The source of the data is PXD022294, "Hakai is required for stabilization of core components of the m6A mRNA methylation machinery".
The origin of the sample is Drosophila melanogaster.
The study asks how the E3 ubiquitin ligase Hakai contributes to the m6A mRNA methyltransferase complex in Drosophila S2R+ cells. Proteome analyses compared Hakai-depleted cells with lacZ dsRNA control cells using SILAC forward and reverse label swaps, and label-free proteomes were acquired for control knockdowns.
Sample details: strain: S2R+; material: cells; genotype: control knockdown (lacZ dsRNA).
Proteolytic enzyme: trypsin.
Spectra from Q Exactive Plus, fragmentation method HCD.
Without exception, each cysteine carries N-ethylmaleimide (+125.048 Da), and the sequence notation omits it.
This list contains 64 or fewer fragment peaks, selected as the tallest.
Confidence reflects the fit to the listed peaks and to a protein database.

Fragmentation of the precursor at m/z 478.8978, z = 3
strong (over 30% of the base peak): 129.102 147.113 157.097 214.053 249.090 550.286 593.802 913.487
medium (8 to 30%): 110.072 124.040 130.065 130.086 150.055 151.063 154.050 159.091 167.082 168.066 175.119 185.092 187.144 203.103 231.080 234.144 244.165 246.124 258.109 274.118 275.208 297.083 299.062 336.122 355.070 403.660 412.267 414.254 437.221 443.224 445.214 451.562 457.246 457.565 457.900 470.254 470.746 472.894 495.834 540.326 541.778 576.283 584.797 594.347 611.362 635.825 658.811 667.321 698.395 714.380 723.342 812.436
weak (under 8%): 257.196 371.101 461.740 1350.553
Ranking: {"TM(ox)SWTNSAQHKK": "near certain"}
Elemental formula: C60H95N19O20S
Calculated mass: 1433.6721 Da
Precursor error: -0.4 ppm
Explained intensity: 58%
Cleavages seen: 11 of 11
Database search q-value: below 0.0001
From protein: ubiquitinyl hydrolase 1 (Usp10, Q9W0L7)
Residues: 720-731
Taxon: Drosophila melanogaster
Ions assigned:
110.072	imm. H
129.102	y1-H2O+
130.086	y1-NH3+
147.113	y1+
159.091	imm. W
185.092	b2-CH4SO+
231.080	b2-H2O+
246.124	internal SW-CO
249.090	b2+
257.196	y2-H2O+
274.118	internal SW
275.208	y2+
336.122	b3+
412.267	y3+
445.214	y11+++
457.246	y8++
457.565	p-CH4SO+++
457.900	p-CH4SO+++ isotope
472.894	p-H2O+++
540.326	y4+
541.778	y9-NH3++
550.286	y9++
584.797	y10-H2O++
593.802	y10++
611.362	y5+
658.811	y11-NH3++
667.321	y11++
698.395	y6+
812.436	y7+
913.487	y8+